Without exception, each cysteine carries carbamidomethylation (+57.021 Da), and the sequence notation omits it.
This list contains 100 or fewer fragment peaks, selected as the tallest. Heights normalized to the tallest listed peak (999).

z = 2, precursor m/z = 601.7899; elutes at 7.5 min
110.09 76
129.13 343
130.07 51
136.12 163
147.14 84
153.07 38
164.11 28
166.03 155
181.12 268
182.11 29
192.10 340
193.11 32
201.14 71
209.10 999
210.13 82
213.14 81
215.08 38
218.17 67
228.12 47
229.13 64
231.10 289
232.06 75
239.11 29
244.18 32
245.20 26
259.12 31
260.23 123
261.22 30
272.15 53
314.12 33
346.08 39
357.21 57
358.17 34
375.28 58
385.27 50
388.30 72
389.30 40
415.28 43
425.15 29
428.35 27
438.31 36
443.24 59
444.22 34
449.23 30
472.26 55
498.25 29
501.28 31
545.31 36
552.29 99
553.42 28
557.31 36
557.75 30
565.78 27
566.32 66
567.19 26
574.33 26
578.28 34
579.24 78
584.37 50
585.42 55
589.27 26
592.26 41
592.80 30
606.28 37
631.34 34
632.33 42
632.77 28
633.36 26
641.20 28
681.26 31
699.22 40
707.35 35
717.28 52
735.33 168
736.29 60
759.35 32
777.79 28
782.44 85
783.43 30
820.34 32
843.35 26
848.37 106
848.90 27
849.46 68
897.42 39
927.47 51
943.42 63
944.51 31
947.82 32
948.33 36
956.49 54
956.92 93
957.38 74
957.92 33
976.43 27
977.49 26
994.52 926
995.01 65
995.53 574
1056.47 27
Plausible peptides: {"AHPDTEYEIK": "99%"}
Precursor error: +3.1 ppm; Cleavages seen: 7 of 9; From protein: Probable porphobilinogen deaminase (hemC, A9A1A1); Position in protein: 27-36; Protein's organism: Nitrosopumilus maritimus; Stretches of unproven order: A1-H2, T5-E6
Ions assigned: {"110.09": "H immonium", "129.13": "y1-H2O", "136.12": "Y immonium", "147.14": "y1", "181.12": "a2", "209.10": "b2", "260.23": "y2", "389.30": "y3", "552.29": "y4", "553.42": "y4 13C", "782.44": "y6", "783.43": "y6 13C", "897.42": "y7", "943.42": "b8", "944.51": "b8 13C", "994.52": "y8", "1056.47": "b9"}

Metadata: The sample was prepared from Nitrosopumilus maritimus SCM1. Sample conditions: strain: SCM1; material: whole cells; medium: trace metal clean medium with 1 mM ammonia. Digested with trypsin. Instrument: Orbitrap Fusion. Expect fragment mass errors of up to 0.5 m/z.